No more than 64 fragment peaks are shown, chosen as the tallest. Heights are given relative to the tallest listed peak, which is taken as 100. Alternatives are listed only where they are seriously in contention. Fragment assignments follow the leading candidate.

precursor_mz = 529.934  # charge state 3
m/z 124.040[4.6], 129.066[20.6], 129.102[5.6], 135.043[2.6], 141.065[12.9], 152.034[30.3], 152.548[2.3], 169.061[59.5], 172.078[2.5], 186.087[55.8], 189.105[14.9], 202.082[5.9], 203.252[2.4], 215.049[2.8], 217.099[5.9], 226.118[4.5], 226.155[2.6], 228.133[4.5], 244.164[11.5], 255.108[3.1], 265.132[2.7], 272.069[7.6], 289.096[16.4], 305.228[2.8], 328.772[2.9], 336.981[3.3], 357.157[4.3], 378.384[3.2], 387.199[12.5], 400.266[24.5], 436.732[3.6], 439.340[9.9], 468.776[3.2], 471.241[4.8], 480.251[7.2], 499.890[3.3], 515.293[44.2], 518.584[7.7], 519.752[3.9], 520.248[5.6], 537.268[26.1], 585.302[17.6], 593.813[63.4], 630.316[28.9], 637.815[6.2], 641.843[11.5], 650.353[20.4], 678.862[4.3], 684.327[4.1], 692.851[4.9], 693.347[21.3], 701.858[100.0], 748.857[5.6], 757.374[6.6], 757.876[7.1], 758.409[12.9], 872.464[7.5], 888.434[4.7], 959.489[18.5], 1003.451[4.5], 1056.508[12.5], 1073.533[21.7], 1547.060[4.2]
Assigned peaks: 244.164 y2+; 400.266 y3+; 515.293 y4+; 630.316 y5+; 758.409 y6+; 872.464 y7+; 436.732 y7++; 959.489 y8+; 480.251 y8++; 1073.533 y9+; 537.268 y9++; 593.813 y10++; 650.353 y11++; 289.096 b2+; 129.102 y1-H2O+; 226.155 y2-H2O+; 471.241 y8-H2O++; 1056.508 y9-NH3+; 585.302 y10-NH3++; 641.843 y11-NH3++; 272.069 b2-NH3+; 202.082 internal NS; 228.133 internal IN
Proposed peptides: {"QC[Carbamidomethyl]IINSNKDDRPK": "confident"}
Modified residues: carbamidomethylation on C2; Chemical formula: C64H110N22O23S; Calculated monoisotopic mass: 1586.7835 Da; Share of listed intensity explained: 45%

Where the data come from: Sampled organism(s): Homo sapiens. Fragmentation technique: HCD.